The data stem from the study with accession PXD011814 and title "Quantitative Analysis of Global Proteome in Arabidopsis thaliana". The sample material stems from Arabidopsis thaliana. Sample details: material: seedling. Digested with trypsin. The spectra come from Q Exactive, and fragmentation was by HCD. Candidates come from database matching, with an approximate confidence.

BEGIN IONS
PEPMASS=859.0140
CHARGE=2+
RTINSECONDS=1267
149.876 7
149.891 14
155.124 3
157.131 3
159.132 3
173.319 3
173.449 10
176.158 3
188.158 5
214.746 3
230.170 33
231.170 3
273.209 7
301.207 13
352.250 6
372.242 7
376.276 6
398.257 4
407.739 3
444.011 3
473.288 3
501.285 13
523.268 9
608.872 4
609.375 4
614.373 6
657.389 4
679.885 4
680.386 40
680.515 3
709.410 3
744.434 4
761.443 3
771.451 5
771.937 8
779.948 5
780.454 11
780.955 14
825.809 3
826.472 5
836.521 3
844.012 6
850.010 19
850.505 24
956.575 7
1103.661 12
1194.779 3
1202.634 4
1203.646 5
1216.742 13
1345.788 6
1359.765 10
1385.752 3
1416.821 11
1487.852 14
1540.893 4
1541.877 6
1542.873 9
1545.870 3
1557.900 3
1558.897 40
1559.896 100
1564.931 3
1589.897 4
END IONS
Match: no reliable match